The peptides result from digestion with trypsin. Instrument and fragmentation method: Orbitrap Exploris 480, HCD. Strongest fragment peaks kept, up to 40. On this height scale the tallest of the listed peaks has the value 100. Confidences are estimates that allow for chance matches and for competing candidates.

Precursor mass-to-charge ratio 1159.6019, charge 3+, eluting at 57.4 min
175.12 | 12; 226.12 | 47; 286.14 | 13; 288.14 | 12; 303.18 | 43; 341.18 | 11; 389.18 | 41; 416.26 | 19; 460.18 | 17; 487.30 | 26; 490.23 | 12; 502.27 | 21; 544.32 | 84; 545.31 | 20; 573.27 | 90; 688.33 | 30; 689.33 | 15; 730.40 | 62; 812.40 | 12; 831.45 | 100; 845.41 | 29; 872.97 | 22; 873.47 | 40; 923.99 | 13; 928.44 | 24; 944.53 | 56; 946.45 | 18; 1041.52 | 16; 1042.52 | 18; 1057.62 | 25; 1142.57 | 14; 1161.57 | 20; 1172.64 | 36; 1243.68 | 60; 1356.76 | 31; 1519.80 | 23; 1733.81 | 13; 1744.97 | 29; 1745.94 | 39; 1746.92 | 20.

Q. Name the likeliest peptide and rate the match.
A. LGDMGVPAATEFLDTITPQYIADLITWGAIGAR - 0.99

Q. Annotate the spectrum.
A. y1 = 175.12, y3 = 303.18, y4 = 416.26, y5 = 487.30, y6 = 544.32, y7 = 730.40, y8 = 831.45, y9 = 944.53, y10 = 1057.62, y11 = 1172.64, y12 = 1243.68, y13 = 1356.76, y16²⁺ = 872.97, b3 = 286.14, b6 = 573.27, b9 = 812.40, internal PQ = 226.12, internal MGV = 288.14, internal PAAT = 341.18, internal PQY = 389.18, internal TPQY = 490.23, internal PQYI = 502.27, internal PQYIAD = 688.33, y16²⁺ iso1 = 873.47

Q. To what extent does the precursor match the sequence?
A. Referenced to the computed m/z of 1159.5972, the error is +4.1 ppm.

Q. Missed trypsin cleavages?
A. None were missed.

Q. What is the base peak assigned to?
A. The ion y8 gives the peak at m/z 831.45; it corresponds to the last 8 residues (TWGAIGAR), charge 1+.